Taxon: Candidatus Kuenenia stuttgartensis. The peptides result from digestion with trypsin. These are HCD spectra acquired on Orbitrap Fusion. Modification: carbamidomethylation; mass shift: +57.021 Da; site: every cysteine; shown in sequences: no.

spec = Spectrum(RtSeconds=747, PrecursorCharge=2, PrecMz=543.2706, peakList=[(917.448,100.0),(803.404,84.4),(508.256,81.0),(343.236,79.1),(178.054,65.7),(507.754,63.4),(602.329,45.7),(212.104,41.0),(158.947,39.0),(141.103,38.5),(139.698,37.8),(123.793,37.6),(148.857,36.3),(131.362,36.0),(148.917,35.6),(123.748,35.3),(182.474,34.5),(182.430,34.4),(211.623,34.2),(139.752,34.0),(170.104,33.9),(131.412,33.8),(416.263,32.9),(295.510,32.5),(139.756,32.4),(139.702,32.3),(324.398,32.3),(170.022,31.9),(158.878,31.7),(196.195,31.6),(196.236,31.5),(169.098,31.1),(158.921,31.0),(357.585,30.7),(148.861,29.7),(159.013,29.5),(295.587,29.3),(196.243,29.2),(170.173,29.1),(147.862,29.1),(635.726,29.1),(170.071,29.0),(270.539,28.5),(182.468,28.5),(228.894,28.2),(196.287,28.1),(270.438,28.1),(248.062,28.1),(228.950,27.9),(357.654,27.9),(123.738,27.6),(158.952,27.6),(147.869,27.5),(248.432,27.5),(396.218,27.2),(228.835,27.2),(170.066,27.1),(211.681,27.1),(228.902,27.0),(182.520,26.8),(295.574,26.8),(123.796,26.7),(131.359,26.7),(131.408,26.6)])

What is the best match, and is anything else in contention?
APNSNGEGAIR
Confidence: confident
Alternatives: n/a

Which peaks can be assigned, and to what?
141.10  a2
169.10  b2
416.26  y4
507.75  y10^2+
508.26  y10^2+ M+1
602.33  y6
803.40  y8
917.45  y9

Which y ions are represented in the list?
y4, y6, y8, y9 and y10.